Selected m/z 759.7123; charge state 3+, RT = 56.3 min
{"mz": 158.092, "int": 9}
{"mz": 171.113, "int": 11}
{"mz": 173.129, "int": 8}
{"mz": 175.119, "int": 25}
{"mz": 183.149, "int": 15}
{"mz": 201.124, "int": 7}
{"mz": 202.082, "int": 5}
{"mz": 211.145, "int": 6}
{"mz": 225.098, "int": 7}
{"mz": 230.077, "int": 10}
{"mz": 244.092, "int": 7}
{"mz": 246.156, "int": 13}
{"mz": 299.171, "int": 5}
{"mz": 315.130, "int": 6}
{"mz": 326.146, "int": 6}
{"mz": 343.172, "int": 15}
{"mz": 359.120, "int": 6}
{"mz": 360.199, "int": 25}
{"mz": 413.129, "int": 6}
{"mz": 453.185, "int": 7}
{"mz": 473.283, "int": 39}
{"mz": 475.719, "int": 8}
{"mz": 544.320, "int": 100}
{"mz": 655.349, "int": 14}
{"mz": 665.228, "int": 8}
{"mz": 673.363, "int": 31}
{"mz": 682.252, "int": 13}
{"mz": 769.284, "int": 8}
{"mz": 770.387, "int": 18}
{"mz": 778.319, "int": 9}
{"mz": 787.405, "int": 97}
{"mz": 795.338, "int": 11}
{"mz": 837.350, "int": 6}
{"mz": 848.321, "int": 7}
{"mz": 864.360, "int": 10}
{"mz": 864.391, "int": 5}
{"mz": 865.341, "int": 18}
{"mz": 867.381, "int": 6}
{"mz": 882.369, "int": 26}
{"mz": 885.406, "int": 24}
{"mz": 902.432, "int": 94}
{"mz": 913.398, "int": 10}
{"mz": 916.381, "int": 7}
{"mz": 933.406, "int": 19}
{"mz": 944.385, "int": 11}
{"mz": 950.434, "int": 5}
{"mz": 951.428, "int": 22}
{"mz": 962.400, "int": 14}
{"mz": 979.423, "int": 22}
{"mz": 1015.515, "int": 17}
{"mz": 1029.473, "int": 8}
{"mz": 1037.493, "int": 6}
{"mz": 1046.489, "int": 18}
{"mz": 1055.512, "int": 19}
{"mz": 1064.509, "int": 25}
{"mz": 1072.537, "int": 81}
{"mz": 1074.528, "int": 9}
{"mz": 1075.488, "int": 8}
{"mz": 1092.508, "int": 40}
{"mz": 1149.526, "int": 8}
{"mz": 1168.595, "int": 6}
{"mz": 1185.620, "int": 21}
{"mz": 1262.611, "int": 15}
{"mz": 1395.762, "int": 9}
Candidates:
  LSNDNNHSPIIGIDNEALNAR, near certain, 99%
Mods: none
Error: +0.2 ppm
Cleavages seen: 15 of 20
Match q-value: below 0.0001
Protein: NAD kinase (nadK, A0A0B6AQI7)
Location: 213-233
Measured neutral mass: 2276.115 Da
Labelled peaks: 158.092 y1-NH3 | 171.113 int(IG) | 173.129 a2 | 175.119 y1 | 183.149 int(PI-CO) | 201.124 b2 | 202.082 int(SN) | 211.145 int(PI) | 225.098 int(HS) | 230.077 int(ND) | 244.092 int(NE) | 246.156 y2 | 299.171 int(ALN) | 315.130 int(NEA) | 343.172 y3-NH3 | 359.120 int(DNE) | 360.199 y3 | 453.185 int(NNHS) | 473.283 y4 | 544.320 y5 | 655.349 y6-H2O | 673.363 y6 | 787.405 y7 | 795.338 b7 | 864.360 b8-H2O | 865.341 b8-NH3 | 882.369 b8 | 885.406 y8-NH3 | 902.432 y8 | 951.428 a9 | 962.400 b9-NH3 | 979.423 b9 | 1015.515 y9 | 1055.512 y10-NH3 | 1064.509 a10 | 1072.537 y10 | 1075.488 b10-NH3 | 1092.508 b10 | 1168.595 y11-NH3 | 1185.620 y11 | 1262.611 b12 | 1395.762 y13

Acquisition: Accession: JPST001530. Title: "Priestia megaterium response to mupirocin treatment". The biological material was derived from Priestia megaterium NBRC 15308 = ATCC 14581. The study examines the expression of two isoleucyl-tRNA synthetase genes (ileS1, constitutive; ileS2, stress-induced and conferring mupirocin resistance) in Priestia megaterium. Cells were grown under control conditions and with mupirocin, and their proteomes were analysed. Digestion of the proteins employed trypsin. Data were collected on Q Exactive.